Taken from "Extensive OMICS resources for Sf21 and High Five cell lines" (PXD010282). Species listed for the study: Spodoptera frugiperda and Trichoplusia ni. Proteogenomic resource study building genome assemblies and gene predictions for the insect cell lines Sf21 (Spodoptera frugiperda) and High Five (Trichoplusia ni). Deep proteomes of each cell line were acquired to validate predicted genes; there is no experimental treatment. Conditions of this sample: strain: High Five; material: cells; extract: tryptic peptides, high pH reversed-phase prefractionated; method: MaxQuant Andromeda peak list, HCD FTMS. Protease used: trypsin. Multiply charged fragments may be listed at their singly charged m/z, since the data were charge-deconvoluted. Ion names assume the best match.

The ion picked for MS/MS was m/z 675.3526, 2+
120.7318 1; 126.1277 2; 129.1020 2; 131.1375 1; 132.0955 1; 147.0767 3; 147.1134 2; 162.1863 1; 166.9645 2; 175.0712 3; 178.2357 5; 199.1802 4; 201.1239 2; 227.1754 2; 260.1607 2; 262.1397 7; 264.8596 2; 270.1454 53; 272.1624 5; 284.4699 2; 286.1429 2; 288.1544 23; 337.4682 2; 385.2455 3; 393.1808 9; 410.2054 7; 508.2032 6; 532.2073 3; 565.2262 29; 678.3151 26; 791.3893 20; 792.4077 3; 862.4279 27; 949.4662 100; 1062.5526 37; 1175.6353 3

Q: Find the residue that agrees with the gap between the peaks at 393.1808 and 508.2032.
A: The match is aspartate (D): gap 115.0224, residue mass 115.0269.

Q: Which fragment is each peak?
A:
ion	m/z
y1-18	129.1020
a2	147.0767
y1	147.1134
b2	175.0712
int(LL-28)	199.1802
int(SL)	201.1239
int(LL)	227.1754
a3	260.1607
y2	262.1397
b3-18	270.1454
int(LSA)	272.1624
b3	288.1544
int(LLSA)	385.2455
y3	393.1808
y4	508.2032
y5	565.2262
y6	678.3151
y7	791.3893
y8	862.4279
y9	949.4662
y10	1062.5526
y11	1175.6353

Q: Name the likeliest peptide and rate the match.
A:
1. SSLLSALLGDMDK: 0.99

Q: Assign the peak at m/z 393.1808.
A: The ion observed at m/z 393.1808 is y3. It represents the last 3 residues (MDK), charge 1+.

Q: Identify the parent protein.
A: ABC-type glutathione-S-conjugate transporter (LOC113497342, A0A7E5VWF3, Trichoplusia ni), residues 672 to 684; the same sequence is also encoded elsewhere (other genes: 1).

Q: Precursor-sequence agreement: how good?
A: Calculated m/z 675.3527 implies an error of -0.1 ppm.

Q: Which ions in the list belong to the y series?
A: y1, y2, y3, y4, y5, y6, y7, y8, y9, y10 and y11.